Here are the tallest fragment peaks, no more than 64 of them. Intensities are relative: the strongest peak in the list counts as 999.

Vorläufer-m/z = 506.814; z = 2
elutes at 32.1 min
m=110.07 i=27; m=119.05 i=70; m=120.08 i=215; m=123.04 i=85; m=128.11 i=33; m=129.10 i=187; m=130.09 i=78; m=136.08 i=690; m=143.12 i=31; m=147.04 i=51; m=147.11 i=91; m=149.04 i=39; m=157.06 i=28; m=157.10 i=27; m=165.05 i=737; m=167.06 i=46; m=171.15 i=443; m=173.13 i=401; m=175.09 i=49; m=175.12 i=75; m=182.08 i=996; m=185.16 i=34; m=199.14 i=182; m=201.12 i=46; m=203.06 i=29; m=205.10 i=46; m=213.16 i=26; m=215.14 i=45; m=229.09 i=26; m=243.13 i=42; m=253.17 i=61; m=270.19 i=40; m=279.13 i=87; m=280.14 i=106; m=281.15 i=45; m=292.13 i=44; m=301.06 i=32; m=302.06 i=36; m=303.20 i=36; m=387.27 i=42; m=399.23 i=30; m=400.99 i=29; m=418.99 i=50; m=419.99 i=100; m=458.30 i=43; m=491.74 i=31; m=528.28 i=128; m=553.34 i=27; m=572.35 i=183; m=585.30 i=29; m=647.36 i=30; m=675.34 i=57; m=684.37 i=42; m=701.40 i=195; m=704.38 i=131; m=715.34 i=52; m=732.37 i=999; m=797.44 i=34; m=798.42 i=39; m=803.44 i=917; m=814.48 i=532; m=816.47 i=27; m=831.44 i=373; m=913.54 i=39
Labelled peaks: y1 +R 175.12 | y3 +IV 387.27 | y4 +A 458.30 | y5 +N 572.35 | y6 +E 701.40 | y7 +L 814.48 | y8 +V 913.54 | b2 +VV 199.14 | y6-NH3 684.37 | y7-NH3++ 399.23 | a2 171.15
Suggested sequence: VVLENAIVR (confidence 0.99)
Formula: C45H81N13O13; Calculated mass: 1011.6077 Da; Matched intensity: 19%; Neutral mass: 1011.613 Da

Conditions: Digestion protease: trypsin. Which instrument and fragmentation? Q Exactive and HCD.